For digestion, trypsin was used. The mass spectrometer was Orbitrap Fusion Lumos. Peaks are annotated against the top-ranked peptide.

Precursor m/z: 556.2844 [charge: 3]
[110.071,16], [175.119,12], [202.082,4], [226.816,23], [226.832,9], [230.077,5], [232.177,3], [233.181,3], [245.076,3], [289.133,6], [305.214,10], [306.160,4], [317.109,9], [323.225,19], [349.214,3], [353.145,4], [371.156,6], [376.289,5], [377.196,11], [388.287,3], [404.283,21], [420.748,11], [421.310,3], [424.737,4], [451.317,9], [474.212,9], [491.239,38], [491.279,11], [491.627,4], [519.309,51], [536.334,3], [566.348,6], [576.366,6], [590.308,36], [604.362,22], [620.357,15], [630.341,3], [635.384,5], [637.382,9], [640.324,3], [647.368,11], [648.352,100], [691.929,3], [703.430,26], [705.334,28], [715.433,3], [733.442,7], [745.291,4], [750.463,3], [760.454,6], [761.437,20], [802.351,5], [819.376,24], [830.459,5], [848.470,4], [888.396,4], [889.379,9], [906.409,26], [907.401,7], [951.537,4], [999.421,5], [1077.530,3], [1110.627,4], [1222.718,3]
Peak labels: y(1) at 175.119; y(2) at 306.160; y(3) at 377.196; y(4) at 491.239; y(5) at 590.308; y(6) at 705.334; y(7) at 819.376; y(8) at 906.409; b(1) at 404.283; b(2) at 519.309; b(3) at 648.352; b(4) at 761.437; b(5) at 848.470; b(7) at 1077.530; y(2)-NH3 at 289.133; y(4)-NH3 at 474.212; y(7)-NH3 at 802.351; y(8)-H2O at 888.396; y(8)-NH3 at 889.379; b(3)-H2O at 630.341; b(5)-H2O at 830.459; a(1) at 376.289; a(3) at 620.357; a(4) at 733.442; internal-SN at 202.082; internal-ND at 230.077; internal-DQ(+0.98) at 245.076; internal-SND at 317.109; whole tag at 305.214
Putative peptide: (+304.21)-VDQ(+0.98)LSNDVNAMR
Conf.: 99%
Modified residues: a TMTpro tag on the N-terminus and deamidation on Q3; Calculated monoisotopic mass: 1665.8317 Da; Explained intensity: 65%; Bond coverage: 11 of 11; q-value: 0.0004; Order taken from the database: none